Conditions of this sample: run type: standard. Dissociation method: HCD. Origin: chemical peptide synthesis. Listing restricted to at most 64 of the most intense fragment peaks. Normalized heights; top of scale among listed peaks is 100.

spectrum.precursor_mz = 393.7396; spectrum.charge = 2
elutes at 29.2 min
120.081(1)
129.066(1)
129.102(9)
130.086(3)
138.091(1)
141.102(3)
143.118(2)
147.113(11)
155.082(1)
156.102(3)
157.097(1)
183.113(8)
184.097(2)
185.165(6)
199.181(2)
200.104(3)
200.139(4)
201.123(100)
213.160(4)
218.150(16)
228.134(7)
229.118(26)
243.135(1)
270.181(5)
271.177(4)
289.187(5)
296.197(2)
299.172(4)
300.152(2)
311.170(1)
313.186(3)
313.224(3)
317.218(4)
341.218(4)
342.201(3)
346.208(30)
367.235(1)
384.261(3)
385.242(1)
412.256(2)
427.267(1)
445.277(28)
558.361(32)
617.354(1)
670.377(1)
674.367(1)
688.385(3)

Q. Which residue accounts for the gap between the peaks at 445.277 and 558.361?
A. A residue mass of 113.084, that of leucine or isoleucine (L/I), matches the observed gap of 113.084.

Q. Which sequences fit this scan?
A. DLLVGAAK, 0.99

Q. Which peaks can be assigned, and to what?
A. 129.07 GA internal, 129.10 y1-H2O, 130.09 y1-NH3, 147.11 y1, 157.10 VG internal, 185.17 LV-CO internal, 200.10 GAA internal, 200.14 y2-H2O, 201.12 a2, 213.16 LV internal, 218.15 y2, 228.13 VGA internal, 229.12 b2, 270.18 LVG internal, 271.18 y3-H2O, 289.19 y3, 299.17 VGAA internal, 341.22 LVGA internal, 342.20 b3, 346.21 y4, 445.28 y5, 558.36 y6